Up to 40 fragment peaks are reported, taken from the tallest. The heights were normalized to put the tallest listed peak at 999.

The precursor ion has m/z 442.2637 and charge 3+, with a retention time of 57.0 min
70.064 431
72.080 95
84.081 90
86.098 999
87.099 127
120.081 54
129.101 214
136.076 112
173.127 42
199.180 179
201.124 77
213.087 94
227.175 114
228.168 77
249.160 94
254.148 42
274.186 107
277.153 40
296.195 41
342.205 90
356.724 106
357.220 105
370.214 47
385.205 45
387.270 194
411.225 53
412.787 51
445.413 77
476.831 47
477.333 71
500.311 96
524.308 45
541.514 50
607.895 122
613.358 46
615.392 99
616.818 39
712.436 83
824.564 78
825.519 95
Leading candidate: LLDLSAPDIIVR (99%)
Modified residues: none
Precursor error: -5.2 ppm
Share of listed intensity explained: 60%
Cleavages seen: 6 of 11
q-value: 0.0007
Source protein: DNA-directed RNA polymerase subunit beta' (rpoC, A0A7L9GI06)
Species: Pseudomonas taiwanensis
Precursor neutral mass: 1323.769 Da
Annotation: {"274.186": "y2", "387.270": "y3", "615.392": "y5", "712.436": "y6", "356.724": "y6++", "227.175": "b2", "342.205": "b3", "613.358": "b6", "524.308": "b5-H2O", "199.180": "a2", "173.127": "internal LS-CO", "201.124": "internal LS", "213.087": "internal PD", "70.064": "imm(P)", "72.080": "imm(V)", "86.098": "imm(L/I)"}

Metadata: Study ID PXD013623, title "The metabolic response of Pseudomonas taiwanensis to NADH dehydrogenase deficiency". Sample: Pseudomonas taiwanensis. Cells sampled at OD600 0.5, 2.5 and after glucose depletion; proteins extracted from biomass and prepared for shotgun proteomics by a published protocol; LC-MS on an Agilent 6550 iFunnel Q-TOF. The sample: strain: VLB120; material: cells. Digestion: trypsin. Spectra from 6550 iFunnel Q-TOF LC/MS.